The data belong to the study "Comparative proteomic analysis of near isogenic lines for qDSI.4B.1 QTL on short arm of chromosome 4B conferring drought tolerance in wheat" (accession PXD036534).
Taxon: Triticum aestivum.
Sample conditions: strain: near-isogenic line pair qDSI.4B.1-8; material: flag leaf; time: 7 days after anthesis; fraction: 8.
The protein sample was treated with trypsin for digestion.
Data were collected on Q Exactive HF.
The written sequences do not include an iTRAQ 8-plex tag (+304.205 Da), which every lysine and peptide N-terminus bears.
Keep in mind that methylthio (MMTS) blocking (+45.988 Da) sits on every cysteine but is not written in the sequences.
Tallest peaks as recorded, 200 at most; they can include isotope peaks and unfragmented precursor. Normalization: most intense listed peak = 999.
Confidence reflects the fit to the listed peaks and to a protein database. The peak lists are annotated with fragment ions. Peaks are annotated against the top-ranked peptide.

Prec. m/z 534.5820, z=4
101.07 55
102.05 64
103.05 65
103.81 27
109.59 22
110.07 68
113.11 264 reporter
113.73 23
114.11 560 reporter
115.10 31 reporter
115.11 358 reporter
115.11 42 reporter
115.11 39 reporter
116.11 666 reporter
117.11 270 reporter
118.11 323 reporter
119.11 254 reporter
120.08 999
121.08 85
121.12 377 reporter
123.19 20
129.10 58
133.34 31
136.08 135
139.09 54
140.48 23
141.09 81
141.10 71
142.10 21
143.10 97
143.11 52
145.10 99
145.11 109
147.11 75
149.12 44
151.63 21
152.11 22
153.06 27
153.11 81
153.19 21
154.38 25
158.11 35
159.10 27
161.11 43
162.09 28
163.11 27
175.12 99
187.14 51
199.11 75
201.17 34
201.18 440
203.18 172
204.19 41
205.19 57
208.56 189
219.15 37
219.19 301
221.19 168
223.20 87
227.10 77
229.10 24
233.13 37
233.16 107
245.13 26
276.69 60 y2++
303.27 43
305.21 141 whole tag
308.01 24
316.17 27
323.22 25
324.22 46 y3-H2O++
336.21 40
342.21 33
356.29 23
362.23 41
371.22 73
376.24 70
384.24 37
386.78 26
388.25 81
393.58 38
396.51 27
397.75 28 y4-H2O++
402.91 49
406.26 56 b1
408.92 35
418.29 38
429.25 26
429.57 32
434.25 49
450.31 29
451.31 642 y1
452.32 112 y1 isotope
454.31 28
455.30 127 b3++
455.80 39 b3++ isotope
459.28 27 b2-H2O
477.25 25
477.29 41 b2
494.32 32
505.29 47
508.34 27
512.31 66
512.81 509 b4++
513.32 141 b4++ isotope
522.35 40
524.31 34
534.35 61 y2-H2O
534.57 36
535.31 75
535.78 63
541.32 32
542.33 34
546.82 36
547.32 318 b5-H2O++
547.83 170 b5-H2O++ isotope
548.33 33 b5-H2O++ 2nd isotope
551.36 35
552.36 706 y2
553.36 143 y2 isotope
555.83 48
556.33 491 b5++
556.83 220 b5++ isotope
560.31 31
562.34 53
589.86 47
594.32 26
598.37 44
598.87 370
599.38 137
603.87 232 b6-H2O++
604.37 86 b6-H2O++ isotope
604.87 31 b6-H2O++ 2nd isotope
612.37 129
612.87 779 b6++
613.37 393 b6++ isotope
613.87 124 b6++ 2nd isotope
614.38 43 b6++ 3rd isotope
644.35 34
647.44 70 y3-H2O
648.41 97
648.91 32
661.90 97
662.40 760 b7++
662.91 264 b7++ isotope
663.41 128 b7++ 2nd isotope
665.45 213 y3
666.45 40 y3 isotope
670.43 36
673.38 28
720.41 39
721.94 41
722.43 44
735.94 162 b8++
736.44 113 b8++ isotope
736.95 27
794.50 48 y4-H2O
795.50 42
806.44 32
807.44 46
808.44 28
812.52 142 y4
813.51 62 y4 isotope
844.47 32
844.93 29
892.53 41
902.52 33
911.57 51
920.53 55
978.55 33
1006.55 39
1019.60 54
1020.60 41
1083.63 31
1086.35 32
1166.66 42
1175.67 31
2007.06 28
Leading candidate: TAKDSLVFLTK (confidence 99%)
Chemical formula: C77[13C]21H167N22[15N]3O26
Mass error: -6.6 ppm
Bonds covered: 10 of 10
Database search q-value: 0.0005
Observed mass: 2134.299 Da
Stretches of unproven order: none